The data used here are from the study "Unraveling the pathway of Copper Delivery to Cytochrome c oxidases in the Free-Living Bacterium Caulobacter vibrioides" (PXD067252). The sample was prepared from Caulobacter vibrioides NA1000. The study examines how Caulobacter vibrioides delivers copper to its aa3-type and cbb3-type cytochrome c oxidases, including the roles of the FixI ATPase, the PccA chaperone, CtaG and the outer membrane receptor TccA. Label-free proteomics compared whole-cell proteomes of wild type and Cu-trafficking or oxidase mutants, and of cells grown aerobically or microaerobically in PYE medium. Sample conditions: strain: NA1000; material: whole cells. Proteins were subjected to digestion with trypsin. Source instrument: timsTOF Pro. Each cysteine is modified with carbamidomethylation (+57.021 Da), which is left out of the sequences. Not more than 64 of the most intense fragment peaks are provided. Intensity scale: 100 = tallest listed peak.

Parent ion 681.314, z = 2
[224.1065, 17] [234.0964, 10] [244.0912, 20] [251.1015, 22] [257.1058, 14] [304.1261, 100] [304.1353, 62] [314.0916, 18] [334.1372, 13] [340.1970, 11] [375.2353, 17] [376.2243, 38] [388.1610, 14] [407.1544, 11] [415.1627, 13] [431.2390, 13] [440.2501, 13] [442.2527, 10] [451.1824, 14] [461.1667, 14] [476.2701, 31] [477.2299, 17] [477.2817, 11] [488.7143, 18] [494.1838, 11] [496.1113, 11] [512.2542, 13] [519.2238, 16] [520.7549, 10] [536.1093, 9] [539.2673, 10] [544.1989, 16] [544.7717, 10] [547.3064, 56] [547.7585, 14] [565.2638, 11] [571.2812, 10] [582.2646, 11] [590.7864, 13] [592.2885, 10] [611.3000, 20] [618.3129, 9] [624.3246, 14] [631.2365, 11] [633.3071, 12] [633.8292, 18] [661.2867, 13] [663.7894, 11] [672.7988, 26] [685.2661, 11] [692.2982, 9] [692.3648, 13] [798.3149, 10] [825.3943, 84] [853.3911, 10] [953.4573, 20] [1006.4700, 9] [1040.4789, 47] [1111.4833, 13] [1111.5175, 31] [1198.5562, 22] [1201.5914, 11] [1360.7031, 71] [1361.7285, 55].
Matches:
1. YSASQDYATDLK (99%)
Mods: none | Chemical formula: C59H88N14O23 | Calculated mass: 1360.6147 Da | Share of listed intensity explained: 42% | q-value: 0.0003 | Species: Caulobacter vibrioides
Peak assignments: b3-18 (304.1261) | y7 (825.3943) | y5 (547.3064) | y9 (1040.4789) | y4 (476.2701) | y10 (1111.5175) | prec-17^2+ (672.7988) | b2 (251.1015) | y11 (1198.5562) | internal-QD (244.0912) | y8 (953.4573) | y8^2+ (477.2299) | b5-18 (519.2238) | internal-DYAT (451.1824) | y6-18 (692.3648) | internal-SQDY (494.1838) | internal-QDY (407.1544)